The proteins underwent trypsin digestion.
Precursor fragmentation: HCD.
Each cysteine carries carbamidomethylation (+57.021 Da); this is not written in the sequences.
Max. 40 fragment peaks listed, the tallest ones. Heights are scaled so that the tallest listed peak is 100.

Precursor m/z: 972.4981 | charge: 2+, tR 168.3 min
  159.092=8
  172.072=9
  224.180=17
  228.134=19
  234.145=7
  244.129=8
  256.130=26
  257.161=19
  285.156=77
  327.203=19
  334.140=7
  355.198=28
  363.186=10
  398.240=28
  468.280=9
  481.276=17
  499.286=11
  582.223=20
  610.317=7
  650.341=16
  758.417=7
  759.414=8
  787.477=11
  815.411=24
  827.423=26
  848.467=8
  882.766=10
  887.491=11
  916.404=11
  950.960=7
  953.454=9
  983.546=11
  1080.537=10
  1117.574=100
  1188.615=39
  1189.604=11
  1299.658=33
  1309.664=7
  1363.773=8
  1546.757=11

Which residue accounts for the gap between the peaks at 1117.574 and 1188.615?
The observed gap, 71.041, agrees with the residue mass of alanine (A), 71.037.

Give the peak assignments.
y2 +SK = 234.15, y3 +E = 363.19, y8 = 848.47, y11 +PGD = 1117.57, y12 +A = 1188.62, y15 +TEQ = 1546.76, b2 +[Carbamyl]-AG = 172.07, b3 +L = 285.16, b4 +L = 398.24, b5 +T = 499.29, b8 +EQA = 827.42, y13-17 = 1299.66, b5-18 = 481.28, b6-18 = 610.32, a3 = 257.16

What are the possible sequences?
[Carbamyl]-AGLLTEQAPGDTLTAVESK
How sure: 0.99

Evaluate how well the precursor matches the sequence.
theoretical_mz=972.4997; error=-1.6 ppm.

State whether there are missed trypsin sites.
No, none.

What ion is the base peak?
The peak at m/z 1117.574 belongs to y11, i.e. the last 11 residues (PGDTLTAVESK), charge 1+.